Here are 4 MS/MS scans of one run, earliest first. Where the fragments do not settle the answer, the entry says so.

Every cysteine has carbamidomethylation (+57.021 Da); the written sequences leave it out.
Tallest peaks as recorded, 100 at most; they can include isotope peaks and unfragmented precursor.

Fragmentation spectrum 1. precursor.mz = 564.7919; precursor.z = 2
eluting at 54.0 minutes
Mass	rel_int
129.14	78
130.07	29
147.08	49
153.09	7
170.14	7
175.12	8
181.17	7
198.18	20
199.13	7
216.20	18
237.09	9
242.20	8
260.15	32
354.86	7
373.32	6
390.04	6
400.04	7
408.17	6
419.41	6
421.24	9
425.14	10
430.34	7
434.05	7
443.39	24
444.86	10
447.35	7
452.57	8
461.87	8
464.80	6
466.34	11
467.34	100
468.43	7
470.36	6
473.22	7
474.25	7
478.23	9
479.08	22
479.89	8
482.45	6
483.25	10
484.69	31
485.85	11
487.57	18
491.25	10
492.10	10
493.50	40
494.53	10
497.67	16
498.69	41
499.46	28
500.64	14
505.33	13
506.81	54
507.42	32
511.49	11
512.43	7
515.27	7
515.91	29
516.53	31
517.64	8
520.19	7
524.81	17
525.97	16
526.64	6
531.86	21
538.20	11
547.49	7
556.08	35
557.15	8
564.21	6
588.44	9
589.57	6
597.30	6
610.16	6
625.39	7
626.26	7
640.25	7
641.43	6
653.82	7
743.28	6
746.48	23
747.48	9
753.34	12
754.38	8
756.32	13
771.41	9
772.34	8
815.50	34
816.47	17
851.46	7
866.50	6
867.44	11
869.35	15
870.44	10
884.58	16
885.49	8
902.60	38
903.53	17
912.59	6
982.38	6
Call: KSS(ph)GTTGGLLK
Posterior probability: 0.90
Also possible: KSSGT(ph)TGGLLK (0.05)
These differ only in where the modification sits.
PTMs: phosphorylation on S3 | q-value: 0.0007 | Source protein: Vacuolar amino acid transporter 3 (AVT3, P36062) | Location: 57-67
Peak assignments (first sequence): 129.14 [y1-H2O]; 147.08 [y1]; 198.18 [b2-H2O]; 216.20 [b2]; 242.20 [y2-H2O]; 260.15 [y2]; 373.32 [y3]; 430.34 [y4]; 470.36 [y5-NH3]; 487.57 [y5]; 515.91 [parent-H3PO4²⁺]; 556.08 [parent-H2O²⁺]; 588.44 [y6]; 625.39 [b6-NH3]; 746.48 [y8]; 747.48 [y8 isotope]; 756.32 [b8]; 771.41 [b9-H3PO4]; 815.50 [y9-H3PO4]; 816.47 [y9-H3PO4 isotope]; 851.46 [b9-H2O]; 869.35 [b9]; 870.44 [b9 isotope]; 884.58 [b10-H3PO4]; 885.49 [b10-H3PO4 isotope]; 902.60 [y10-H3PO4]; 903.53 [y10-H3PO4 isotope]

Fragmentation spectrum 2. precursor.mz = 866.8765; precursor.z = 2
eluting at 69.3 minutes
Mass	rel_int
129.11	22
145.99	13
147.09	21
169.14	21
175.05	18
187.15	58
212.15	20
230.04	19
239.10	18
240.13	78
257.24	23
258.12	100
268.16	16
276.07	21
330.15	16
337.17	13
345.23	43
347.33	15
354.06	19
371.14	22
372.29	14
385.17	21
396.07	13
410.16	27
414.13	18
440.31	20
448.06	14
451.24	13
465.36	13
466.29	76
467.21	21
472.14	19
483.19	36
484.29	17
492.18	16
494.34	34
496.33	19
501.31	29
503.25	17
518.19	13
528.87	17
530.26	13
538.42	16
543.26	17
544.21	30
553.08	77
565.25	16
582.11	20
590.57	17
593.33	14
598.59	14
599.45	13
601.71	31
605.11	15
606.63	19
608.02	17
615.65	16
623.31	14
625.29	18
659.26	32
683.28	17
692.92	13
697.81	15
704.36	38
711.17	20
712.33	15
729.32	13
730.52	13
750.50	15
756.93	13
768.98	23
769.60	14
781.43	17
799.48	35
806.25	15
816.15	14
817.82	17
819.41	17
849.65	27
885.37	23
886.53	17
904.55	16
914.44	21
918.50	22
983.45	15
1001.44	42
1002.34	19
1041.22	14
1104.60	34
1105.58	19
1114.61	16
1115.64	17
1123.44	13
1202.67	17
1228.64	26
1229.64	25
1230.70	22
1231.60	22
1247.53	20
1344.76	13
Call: SSTINNDSDSLSS(ph)PTK
Posterior probability: 0.95
Also possible: none in contention
PTMs: phosphorylation on S13 | Source protein: Protein SSD1 (SSD1, P24276) | Location: 480-495
Peak assignments: 129.11 [y1-H2O]; 147.09 [y1 or a2]; 175.05 [b2]; 258.12 [b3-H2O]; 276.07 [b3]; 345.23 [y3]; 371.14 [b4-H2O]; 414.13 [y4-H3PO4]; 501.31 [y5-H3PO4 or y9²⁺]; 503.25 [b5]; 704.36 [a7]; 799.48 [y7]; 819.41 [b8]; 914.44 [y8]; 983.45 [y9-H2O]; 1001.44 [y9]; 1002.34 [y9 isotope]

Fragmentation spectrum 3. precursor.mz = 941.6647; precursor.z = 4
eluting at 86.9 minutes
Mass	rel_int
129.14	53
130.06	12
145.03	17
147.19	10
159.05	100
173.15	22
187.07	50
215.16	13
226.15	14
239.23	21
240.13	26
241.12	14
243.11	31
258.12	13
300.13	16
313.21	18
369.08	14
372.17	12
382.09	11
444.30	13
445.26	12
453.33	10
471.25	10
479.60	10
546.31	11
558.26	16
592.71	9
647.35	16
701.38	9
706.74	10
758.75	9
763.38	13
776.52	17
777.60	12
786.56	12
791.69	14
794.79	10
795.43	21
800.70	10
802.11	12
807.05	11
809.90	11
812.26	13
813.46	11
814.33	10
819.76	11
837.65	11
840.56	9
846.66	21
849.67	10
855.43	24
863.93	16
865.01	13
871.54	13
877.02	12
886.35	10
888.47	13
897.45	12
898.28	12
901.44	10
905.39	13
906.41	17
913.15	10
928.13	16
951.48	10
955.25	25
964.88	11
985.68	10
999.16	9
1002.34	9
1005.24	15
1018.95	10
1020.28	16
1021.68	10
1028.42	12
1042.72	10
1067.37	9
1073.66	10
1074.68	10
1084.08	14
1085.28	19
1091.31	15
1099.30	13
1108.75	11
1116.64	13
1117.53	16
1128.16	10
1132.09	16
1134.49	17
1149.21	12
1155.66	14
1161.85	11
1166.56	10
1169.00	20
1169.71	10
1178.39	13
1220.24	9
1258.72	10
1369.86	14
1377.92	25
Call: SVLEEQKPSMELINDKS(ph)S(ph)PENNNDEETNREK
Posterior probability: 0.85
Also possible: SVLEEQKPS(ph)MELINDKSS(ph)PENNNDEETNREK (0.10)
These differ only in where the modification sits.
PTMs: phosphorylation on S17 and phosphorylation on S18 | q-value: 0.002 | Source protein: Silent chromatin protein ESC1 (ESC1, Q03661) | Location: 1574-1604
Peak assignments (first sequence): 129.14 [y1-H2O]; 147.19 [y1]; 159.05 [a2]; 187.07 [b2]; 258.12 [y2-H2O]; 300.13 [b3]; 453.33 [y7²⁺]; 546.31 [y4]; 558.26 [b5]; 647.35 [y5]; 776.52 [y6]; 905.39 [y7]; 1005.24 [b17²⁺]; 1134.49 [y9]; 1258.72 [b21²⁺ or b11]

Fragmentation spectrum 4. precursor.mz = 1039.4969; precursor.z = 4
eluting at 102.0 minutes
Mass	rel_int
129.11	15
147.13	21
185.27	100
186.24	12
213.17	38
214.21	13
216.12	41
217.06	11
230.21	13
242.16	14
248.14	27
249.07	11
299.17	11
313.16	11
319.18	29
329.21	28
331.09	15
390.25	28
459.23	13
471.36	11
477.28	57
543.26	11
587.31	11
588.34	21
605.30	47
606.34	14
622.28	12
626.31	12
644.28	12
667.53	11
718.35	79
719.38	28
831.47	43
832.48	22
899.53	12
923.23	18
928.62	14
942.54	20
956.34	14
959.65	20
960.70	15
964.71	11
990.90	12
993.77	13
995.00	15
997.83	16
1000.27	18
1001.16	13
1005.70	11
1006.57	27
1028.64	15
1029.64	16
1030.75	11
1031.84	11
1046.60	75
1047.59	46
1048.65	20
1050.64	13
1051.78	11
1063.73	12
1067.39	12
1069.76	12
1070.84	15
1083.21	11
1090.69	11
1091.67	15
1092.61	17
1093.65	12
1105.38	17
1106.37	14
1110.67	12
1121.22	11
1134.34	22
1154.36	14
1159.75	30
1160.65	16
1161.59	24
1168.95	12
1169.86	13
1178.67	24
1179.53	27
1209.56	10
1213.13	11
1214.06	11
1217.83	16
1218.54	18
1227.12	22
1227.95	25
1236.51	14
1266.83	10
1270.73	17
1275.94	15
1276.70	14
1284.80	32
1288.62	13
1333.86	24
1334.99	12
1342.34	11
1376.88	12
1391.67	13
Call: VISQDTQPHQQKS(ph)PSHDNEAGSVDNSEISQLLQSAATK
Posterior probability: 0.80
Also possible: VISQDTQPHQQKSPS(ph)HDNEAGSVDNSEISQLLQSAATK (0.10)
These differ only in where the modification sits.
Source protein: DNA-binding protein REB1 (REB1, P21538) | Location: 343-380
Peak assignments (first sequence): 129.11 [y1-H2O]; 147.13 [y1]; 185.27 [a2]; 213.17 [b2]; 248.14 [y2]; 319.18 [y3]; 390.25 [y4]; 459.23 [y5-H2O]; 477.28 [y5]; 543.26 [b5]; 587.31 [y6-H2O]; 588.34 [y6-NH3]; 605.30 [y6]; 606.34 [y6 isotope]; 626.31 [b6-H2O]; 644.28 [b6]; 718.35 [y7]; 719.38 [y7 isotope]; 831.47 [y8]; 832.48 [y8 isotope]; 942.54 [y9-NH3]; 1005.70 [b18-H3PO4²⁺]; 1006.57 [b9]; 1046.60 [y10]; 1047.59 [y10 isotope]; 1159.75 [y11]; 1160.65 [y11 isotope]; 1284.80 [b24-H3PO4²⁺]; 1288.62 [y12]; 1333.86 [b24²⁺]

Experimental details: The biological source of the sample is Saccharomyces cerevisiae. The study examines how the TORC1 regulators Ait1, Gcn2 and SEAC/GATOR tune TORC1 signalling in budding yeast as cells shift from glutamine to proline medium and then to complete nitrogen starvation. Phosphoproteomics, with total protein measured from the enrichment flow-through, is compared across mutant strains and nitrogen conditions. Proteins reduced/alkylated (TCEP, iodoacetamide), digested with LysC then trypsin, C18 desalted, phosphopeptides enriched with Ti(IV)-IMAC (flow-through kept for total protein); label-free LC-MS/MS on Orbitrap Fusion Lumos. The protein sample was treated with trypsin for digestion. Instrument used: Orbitrap Fusion Lumos. MS2 resolution: low (0.5 m/z tolerance).